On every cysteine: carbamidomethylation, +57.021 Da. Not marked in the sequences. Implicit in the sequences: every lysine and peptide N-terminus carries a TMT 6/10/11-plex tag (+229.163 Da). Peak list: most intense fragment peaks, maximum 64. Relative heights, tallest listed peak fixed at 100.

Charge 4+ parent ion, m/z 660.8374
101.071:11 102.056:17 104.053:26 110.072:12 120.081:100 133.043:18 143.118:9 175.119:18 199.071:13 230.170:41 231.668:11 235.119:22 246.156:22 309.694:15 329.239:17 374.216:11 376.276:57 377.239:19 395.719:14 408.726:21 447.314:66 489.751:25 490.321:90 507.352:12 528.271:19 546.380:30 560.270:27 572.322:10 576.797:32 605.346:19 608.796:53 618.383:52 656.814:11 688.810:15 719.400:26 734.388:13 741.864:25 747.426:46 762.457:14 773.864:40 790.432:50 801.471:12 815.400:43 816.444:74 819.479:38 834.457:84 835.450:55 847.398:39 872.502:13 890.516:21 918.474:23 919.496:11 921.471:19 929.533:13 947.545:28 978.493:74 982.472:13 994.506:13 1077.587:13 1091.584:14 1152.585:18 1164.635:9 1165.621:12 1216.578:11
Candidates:
* FIQESIFGLCPHM[Oxidation]TEDNK - 99%
Molecular formula: C111[13C]8H184N26[15N]2O35S2; Theoretical neutral mass: 2639.3129 Da; Precursor mass error: +2.9 ppm; Explained intensity: 63%; Bonds covered: 14 of 17; Taxon: Rattus norvegicus; Precursor neutral mass: 2639.320 Da; Order not shown by the fragments: G8-L9, M13-T14, D16-N17
Fragment annotation:
376.276,y_1 +K
605.346,y_3 +DN
734.388,y_4 +E
982.472,y_6 +M[Oxidation]T
560.270,y_7^2 +H
1216.578,y_8 +P
608.796,y_8^2
688.810,y_9^2 +C
773.864,y_11^2 +GL
847.398,y_12^2 +F
377.239,b_1 +F
490.321,b_2 +I
618.383,b_3 +Q
747.426,b_4 +E
834.457,b_5 +S
947.545,b_6 +I
918.474,y_6-CH4SO
528.271,y_7-CH4SO^2
1152.585,y_8-CH4SO
576.797,y_8-CH4SO^2
656.814,y_9-CH4SO^2
741.864,y_11-CH4SO^2
815.400,y_12-CH4SO^2
816.444,b_5-H2O
929.533,b_6-H2O
1077.587,b_7-NH3
235.119,int(PH)
101.071,immonium Q
102.056,immonium E
104.053,immonium M
110.072,immonium H
120.081,immonium F
133.043,immonium C(cam)
230.170,whole tag

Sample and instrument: Material from Rattus norvegicus was analysed. Sample conditions: material: adenohypophysis; multiplexed conditions: negative control and GnRH (gonadorelin) treated. Digestion protease: trypsin. MS/MS on Q Exactive HF, fragmentation by HCD.